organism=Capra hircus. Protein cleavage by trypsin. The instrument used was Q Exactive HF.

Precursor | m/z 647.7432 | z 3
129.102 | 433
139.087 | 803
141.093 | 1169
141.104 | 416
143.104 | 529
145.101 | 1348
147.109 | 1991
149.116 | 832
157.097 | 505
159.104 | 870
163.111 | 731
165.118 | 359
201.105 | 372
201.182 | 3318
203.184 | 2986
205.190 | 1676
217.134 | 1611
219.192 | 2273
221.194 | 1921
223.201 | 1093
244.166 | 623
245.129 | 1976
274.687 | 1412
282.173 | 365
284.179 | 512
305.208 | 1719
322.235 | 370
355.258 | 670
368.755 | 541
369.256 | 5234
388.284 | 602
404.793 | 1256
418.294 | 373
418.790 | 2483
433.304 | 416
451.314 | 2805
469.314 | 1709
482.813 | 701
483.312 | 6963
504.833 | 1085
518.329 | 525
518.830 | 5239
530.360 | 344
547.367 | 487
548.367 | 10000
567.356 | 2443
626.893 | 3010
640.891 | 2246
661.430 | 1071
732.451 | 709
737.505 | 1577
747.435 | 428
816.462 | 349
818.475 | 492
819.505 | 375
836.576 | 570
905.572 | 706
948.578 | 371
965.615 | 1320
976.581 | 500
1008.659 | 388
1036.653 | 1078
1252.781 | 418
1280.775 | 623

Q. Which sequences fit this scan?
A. (itraq8)-K(itraq8)VEAPFIPK(itraq8)
Assignment confidence: high, 99%

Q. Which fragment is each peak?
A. int(PF-CO) = 217.134 | int(PF) = 245.129 | y2++ = 274.687 | whole tag = 305.208 | b1++ = 369.256 | b2++ = 418.790 | y1-H2O = 433.304 | y1 = 451.314 | b3++ = 483.312 | b4++ = 518.830 | y2-H2O = 530.360 | y2 = 548.367 | b5++ = 567.356 | b6++ = 640.891 | b1 = 737.505 | b2 = 836.576 | y5 = 905.572 | b3 = 965.615 | a4 = 1008.659 | b4 = 1036.653 | a6 = 1252.781 | b6 = 1280.775

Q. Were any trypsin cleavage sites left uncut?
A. missed=1; after K1.

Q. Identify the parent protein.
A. cAMP-dependent protein kinase catalytic subunit alpha (A0A8C2RTF0), residues 302 to 310 (other genes whose proteins hold it: 5).